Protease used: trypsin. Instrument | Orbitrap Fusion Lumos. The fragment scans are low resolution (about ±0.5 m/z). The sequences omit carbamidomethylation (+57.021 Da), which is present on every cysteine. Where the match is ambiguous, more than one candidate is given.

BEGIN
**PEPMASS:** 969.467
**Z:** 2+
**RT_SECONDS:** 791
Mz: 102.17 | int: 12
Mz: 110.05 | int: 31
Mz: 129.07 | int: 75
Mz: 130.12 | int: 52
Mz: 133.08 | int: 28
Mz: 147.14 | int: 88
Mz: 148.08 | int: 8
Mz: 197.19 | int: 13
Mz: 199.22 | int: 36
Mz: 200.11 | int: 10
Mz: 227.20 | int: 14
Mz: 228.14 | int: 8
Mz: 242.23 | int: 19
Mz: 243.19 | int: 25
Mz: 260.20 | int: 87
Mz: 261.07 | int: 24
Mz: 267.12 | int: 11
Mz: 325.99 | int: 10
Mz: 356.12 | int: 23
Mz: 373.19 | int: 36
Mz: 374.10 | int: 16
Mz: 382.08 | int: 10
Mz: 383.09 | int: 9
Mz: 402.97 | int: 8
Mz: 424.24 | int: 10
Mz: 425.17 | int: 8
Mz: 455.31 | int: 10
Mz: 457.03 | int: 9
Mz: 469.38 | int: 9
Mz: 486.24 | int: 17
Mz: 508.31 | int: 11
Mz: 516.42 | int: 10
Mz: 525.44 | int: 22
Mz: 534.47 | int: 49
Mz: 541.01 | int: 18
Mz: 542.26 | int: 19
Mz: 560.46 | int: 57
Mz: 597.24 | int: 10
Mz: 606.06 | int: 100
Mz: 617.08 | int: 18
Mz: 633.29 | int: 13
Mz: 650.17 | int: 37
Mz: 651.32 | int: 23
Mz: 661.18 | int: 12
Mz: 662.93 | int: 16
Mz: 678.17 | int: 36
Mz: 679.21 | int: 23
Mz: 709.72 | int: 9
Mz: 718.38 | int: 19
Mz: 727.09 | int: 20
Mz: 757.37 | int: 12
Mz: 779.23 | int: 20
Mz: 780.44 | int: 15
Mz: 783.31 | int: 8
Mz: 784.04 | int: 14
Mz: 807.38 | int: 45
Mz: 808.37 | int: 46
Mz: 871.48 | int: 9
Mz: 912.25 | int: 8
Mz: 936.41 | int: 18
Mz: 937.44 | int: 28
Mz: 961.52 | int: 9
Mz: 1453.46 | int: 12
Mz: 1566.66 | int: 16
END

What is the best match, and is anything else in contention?
[-17.0265]-QSLNDHEENCLEIIIK
Probability correct: 99%
Other possibilities: none found

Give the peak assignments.
147.14 y1
260.20 y2
373.19 y3
486.24 y4
199.22 b2
541.01 b5
678.17 b6
807.38 b7
936.41 b8
606.06 b10++
727.09 b12++
783.31 b13++
129.07 y1-H2O
242.23 y2-H2O
243.19 y2-NH3
469.38 y4-NH3
871.48 y7-NH3
661.18 b6-NH3
779.23 a7
110.05 Imm-H

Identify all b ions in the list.
b2, b5, b6, b7, b8, b10, b12 and b13.

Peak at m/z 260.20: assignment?
The annotation at m/z 260.20 is y2, which stands for the last 2 residues (IK), charge 1+.